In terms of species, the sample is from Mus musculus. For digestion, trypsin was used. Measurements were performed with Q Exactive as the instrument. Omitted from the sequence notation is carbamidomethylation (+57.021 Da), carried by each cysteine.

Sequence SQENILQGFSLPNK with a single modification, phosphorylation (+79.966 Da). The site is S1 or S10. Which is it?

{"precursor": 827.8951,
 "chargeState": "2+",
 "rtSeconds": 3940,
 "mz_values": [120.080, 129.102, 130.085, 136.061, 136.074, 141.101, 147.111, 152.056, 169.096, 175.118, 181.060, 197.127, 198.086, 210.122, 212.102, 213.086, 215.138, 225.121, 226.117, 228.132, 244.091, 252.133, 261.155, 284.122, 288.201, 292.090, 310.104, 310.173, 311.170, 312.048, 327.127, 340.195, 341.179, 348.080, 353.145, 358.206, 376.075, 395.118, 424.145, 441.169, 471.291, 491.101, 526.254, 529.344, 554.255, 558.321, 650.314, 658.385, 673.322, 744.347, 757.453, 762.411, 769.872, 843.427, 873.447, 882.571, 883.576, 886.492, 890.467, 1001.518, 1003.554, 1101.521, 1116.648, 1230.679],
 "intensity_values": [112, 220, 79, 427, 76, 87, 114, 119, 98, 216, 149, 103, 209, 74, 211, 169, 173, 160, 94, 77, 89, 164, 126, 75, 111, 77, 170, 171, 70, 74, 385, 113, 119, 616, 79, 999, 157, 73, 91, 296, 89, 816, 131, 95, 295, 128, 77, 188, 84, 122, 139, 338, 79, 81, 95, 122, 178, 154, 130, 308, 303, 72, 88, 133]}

It sits on S1: S(+79.97)QENILQGFSLPNK. The observation of y7 at 762.411, y9 at 1003.554 and y11 at 1230.679 is consistent with S1 and inconsistent with S10.

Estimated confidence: very high
Peak annotations: 358.21 = y3, 327.13 = b3-H3PO4, 762.41 = y7, 1003.55 = y9, 441.17 = b4-H3PO4, 554.26 = b5-H3PO4, 129.10 = y1-H2O, 198.09 = b2-H3PO4, 1230.68 = y11, 890.47 = y8, 558.32 = y5, 261.16 = y2, 341.18 = y3-NH3, 147.11 = y1, 340.20 = y3-H2O, 120.08 = immonium F, 873.45 = y8-NH3, 471.29 = y4, 1116.65 = y10, 130.09 = y1-NH3